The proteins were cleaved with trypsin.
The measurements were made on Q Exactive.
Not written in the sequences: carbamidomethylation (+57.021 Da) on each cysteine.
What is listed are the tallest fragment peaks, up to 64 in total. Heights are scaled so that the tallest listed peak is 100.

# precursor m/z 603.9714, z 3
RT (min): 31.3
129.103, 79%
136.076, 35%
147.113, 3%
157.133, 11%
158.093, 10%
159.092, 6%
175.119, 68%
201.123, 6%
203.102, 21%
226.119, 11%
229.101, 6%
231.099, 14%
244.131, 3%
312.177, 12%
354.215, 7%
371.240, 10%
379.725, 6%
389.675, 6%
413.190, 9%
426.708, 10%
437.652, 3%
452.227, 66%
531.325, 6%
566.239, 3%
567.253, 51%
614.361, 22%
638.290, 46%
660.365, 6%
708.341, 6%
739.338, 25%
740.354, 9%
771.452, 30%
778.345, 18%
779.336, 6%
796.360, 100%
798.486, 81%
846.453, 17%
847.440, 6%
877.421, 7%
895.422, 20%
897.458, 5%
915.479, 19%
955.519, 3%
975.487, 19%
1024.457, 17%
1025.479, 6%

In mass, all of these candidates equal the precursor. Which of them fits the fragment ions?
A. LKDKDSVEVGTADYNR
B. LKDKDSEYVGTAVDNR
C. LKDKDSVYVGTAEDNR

Answer: A
Tally of matched b and y ions: 8 for A, 1 for B and 2 for C.

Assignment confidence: 0.98
Fragment annotation:
mz,ion
796.360,y7
175.119,y1
452.227,y3
567.253,y4
638.290,y5
136.076,Y immonium
739.338,y6
895.422,y8
915.479,b8
778.345,y7-H2O
158.093,y1-NH3
877.421,y8-H2O
389.675,y7-H2O 2+
779.336,y7-NH3
244.131,int(KD)